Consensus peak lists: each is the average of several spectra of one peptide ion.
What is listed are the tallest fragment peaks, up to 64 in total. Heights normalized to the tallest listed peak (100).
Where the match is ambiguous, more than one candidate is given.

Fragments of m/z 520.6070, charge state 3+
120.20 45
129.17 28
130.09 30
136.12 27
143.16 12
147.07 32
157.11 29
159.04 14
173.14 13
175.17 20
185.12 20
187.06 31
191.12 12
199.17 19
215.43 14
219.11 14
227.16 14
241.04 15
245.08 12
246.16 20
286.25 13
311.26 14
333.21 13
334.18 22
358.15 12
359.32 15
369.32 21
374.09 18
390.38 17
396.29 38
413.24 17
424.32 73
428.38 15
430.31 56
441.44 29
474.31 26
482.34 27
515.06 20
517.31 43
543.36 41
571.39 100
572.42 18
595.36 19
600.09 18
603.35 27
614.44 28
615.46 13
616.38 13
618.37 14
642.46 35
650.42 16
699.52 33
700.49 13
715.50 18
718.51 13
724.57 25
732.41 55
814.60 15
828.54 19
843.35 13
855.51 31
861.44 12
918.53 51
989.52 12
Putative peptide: RPGIFAGEEEDIVK
Conf.: very strong, 99%
Competing matches: -
Share of listed intensity explained: 47%
Backbone bonds with an ion: 11 of 13
Order not shown by the fragments: R1-G3
Identified fragments:
immonium F	120.20
a1 or y1-H2O	129.17
y1-NH3	130.09
y1	147.07
y2	246.16
b5^2	286.25
b3	311.26
y3	359.32
a4	396.29
b4	424.32
y4	474.31
b5	571.39
b5 M+1	572.42
y5	603.35
a6	614.44
b6	642.46
b7	699.52
b7 M+1	700.49
y6	732.41
b8	828.54
y7	861.44
y8	918.53
y9	989.52

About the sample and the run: Origin (species): Zea mays. Fragmentation by HCD. Fragments were measured at unit resolution, so match them within 0.5 m/z.